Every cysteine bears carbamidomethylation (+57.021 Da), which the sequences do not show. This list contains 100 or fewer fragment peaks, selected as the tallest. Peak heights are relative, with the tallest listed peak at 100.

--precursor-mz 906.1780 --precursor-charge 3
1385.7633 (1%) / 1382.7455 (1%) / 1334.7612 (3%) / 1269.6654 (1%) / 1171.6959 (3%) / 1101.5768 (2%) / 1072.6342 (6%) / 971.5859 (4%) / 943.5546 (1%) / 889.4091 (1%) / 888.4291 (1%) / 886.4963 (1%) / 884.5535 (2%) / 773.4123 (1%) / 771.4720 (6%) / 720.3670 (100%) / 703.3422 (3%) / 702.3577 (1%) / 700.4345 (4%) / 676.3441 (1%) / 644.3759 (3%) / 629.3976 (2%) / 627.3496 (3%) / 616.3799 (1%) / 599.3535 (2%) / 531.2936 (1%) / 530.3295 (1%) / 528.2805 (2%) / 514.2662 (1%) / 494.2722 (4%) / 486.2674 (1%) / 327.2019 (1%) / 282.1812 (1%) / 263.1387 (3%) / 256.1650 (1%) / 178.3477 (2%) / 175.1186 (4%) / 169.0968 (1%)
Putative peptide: EKLDSTVISQPAIYVTSLAAVELLR
Probability correct: 99%
Modifications: none; Molecular formula: C122H206N30O39; Measured neutral mass: 2715.512 Da; Residues whose order the peaks leave open: E1-Q10, P11-A12, E22-L24
Assigned peaks: {"y1": 175.1186, "internal-LAA": 256.1650, "internal-PAI": 282.1812, "y4": 530.3295, "y5": 629.3976, "y6": 700.4345, "y7": 771.4720, "y8": 884.5535, "y9": 971.5859, "y10": 1072.6342, "b10": 1101.5768, "y11": 1171.6959, "b12": 1269.6654, "y12": 1334.7612, "b13": 1382.7455}

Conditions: Species sampled: Arabidopsis thaliana. Conditions of this sample: material: whole seedlings; time: 11 days old. Protein cleavage by trypsin. Precursors were fragmented using HCD; instrument: Orbitrap Fusion Lumos.